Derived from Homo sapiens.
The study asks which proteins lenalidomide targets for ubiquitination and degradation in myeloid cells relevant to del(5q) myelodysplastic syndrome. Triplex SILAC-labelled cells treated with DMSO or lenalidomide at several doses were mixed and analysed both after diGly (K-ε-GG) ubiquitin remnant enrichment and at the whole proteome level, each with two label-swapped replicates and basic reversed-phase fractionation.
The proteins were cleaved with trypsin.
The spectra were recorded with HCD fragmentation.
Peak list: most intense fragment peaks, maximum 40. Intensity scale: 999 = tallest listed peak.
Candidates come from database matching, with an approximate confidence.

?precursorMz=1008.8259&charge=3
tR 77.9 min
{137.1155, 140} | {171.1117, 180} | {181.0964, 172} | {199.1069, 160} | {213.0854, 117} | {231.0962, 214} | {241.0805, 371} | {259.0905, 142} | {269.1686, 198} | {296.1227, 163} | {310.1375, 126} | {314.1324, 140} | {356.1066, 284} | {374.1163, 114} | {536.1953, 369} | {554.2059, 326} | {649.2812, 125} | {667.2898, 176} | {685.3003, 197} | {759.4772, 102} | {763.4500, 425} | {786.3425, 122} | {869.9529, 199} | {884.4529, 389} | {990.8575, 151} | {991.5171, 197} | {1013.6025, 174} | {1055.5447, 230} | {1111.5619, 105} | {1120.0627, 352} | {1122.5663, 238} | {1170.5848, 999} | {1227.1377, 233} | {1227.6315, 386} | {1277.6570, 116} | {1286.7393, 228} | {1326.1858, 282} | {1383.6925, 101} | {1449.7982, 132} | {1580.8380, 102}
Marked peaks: y14 1580.8380; y16(2+) 869.9529; y19(2+) 1055.5447; y20(2+) 1120.0627; y21(2+) 1170.5848; y22(2+) 1227.1377; y23(2+) 1277.6570; y24(2+) 1326.1858; y24(3+) 884.4529; y25(2+) 1383.6925; b2 259.0905; b3 374.1163; b6 685.3003; b7 786.3425; y20-NH3(2+) 1111.5619; b2-H2O 241.0805; b3-H2O 356.1066; b5-H2O 554.2059; b6-H2O 667.2898; a2 231.0962; y22(2+)+i 1227.6315
First choice: EEDPTLTEEEISAM(+15.99)YSSVNKPGQLVNK
Confidence in the match: fairly high, 85%
PTMs: oxidation on M14
Chemical formula: C128H206N32O50S
Share of listed intensity explained: 61%
Protein match: Phosphoprotein associated with glycosphingolipid-enriched microdomains 1 (PAG1, Q9NWQ8)
Residues: 303-329
Species: Homo sapiens
Residues whose order the peaks leave open: E9-I11, S12-A13, M14-K27